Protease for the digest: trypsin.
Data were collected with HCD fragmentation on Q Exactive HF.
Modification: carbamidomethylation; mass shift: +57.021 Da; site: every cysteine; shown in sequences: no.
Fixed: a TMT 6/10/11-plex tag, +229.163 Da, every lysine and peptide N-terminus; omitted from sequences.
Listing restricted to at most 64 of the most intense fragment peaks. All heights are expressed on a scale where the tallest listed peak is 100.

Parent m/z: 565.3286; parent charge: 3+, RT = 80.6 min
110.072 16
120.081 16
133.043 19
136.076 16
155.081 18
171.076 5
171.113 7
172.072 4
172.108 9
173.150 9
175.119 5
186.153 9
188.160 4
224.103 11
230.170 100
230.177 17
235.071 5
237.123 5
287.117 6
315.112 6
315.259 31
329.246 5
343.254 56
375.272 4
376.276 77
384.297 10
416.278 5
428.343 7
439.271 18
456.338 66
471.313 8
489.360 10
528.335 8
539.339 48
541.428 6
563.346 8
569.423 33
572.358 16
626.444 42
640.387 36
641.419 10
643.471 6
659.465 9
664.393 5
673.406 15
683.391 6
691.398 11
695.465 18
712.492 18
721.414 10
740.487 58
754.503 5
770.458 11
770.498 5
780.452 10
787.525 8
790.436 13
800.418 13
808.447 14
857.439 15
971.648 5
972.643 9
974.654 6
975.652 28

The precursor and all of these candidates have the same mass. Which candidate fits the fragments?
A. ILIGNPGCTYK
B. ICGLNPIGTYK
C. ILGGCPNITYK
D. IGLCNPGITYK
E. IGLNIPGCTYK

A (ILIGNPGCTYK). Counting the matched b and y ions gives 10 for A, 4 for B, 5 for C, 4 for D and 7 for E.

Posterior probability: 0.99
Assignments:
133.043  imm(C(cam))
136.076  imm(Y)
155.081  PG internal
171.113  IG internal
172.072  GN internal
230.170  cleaved tag
315.112  PGC internal
315.259  a1
343.254  b1
376.276  y1
428.343  a2
456.338  b2
539.339  y2
541.428  a3
569.423  b3
626.444  b4
640.387  y3
712.492  a5
740.487  b5
800.418  y4
857.439  y5